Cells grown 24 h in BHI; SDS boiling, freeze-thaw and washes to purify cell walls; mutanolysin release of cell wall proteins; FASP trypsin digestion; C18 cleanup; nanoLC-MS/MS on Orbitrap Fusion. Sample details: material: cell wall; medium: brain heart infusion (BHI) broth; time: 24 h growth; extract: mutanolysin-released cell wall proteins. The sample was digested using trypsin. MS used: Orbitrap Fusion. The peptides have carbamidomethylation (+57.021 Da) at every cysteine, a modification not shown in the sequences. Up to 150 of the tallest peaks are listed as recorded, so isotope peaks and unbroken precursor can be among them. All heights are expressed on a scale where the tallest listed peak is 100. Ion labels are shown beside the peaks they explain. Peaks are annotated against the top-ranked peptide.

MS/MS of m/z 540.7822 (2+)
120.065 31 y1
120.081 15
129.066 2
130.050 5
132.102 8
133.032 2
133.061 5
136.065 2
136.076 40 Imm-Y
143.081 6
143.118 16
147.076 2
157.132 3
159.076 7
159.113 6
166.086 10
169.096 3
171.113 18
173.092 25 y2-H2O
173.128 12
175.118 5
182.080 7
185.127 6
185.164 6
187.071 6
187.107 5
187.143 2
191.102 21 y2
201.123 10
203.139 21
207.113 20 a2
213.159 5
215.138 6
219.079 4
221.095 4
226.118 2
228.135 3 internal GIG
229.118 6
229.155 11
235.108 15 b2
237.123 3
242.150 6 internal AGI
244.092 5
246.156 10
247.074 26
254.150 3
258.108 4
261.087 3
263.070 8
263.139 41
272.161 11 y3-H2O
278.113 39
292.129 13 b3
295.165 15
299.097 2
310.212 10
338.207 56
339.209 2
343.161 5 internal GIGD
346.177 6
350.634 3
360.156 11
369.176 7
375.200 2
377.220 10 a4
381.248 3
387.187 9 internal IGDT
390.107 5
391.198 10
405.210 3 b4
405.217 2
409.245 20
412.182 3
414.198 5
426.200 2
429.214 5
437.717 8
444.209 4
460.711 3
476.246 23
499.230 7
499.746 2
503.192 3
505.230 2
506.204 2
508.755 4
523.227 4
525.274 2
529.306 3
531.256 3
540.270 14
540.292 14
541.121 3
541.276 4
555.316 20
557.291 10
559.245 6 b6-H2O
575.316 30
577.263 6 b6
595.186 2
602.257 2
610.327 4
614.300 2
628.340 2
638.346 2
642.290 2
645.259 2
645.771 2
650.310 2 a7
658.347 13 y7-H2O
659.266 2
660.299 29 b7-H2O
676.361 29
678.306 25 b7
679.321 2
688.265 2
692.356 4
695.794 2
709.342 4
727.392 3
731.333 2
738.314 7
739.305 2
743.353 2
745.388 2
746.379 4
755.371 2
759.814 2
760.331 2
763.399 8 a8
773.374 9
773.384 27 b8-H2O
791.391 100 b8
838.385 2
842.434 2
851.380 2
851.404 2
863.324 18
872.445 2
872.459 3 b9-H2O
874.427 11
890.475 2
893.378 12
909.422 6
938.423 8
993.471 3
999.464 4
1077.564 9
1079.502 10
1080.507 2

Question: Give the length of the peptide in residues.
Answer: The peptide has 11 residues.

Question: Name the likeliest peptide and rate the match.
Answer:
* YAGIGDTIVAT - 99%

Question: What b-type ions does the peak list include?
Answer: b2, b3, b4, b6, b7 and b8.